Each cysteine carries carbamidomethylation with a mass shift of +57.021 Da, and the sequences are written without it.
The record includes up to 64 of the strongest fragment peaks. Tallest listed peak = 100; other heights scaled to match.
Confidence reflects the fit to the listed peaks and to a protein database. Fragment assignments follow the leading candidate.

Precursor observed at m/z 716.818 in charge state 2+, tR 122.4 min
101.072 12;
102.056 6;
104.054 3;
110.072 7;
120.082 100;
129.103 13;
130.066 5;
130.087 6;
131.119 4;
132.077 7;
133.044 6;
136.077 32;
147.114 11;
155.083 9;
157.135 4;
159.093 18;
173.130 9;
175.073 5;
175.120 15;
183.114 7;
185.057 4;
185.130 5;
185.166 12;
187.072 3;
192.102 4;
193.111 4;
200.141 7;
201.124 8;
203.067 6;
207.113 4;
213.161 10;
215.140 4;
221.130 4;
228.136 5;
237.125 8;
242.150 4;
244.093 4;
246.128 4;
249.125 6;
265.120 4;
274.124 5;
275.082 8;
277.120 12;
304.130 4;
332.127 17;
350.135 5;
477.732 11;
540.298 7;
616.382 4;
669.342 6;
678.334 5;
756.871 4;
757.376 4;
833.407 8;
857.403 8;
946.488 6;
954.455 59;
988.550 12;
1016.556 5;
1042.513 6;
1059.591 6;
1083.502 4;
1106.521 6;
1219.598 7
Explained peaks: [(175.120, "y1"), (540.298, "y4"), (669.342, "y5"), (857.403, "y7"), (954.455, "y8"), (477.732, "y8(2+)"), (1083.502, "y9"), (203.067, "b2"), (350.135, "b3"), (185.057, "b2-H2O"), (332.127, "b3-H2O"), (175.073, "a2"), (155.083, "PG internal"), (249.125, "FE-CO internal"), (277.120, "FE internal"), (102.056, "immonium E"), (104.054, "immonium M"), (120.082, "immonium F")]
Interpretation: DSFEPGMEFFAR
Estimated probability: 0.99
Modified residues: none; Cleavages seen: 7 of 11; Protein match: Electron transfer flavoprotein-ubiquinone oxidoreductase (CAALFM_C501960CA, A0A1D8PNB3); Location: 230-241; Taxon: Candida albicans; Precursor neutral mass: 1431.621 Da; Order not shown by the fragments: D1-S2, G6-M7, F9-A11

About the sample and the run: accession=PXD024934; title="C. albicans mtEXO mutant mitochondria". The material is from Candida albicans. Sample conditions: material: isolated mitochondria; extract: FASP trypsin digest. Enzyme: trypsin. Recorded with HCD fragmentation (instrument: LTQ Orbitrap Elite).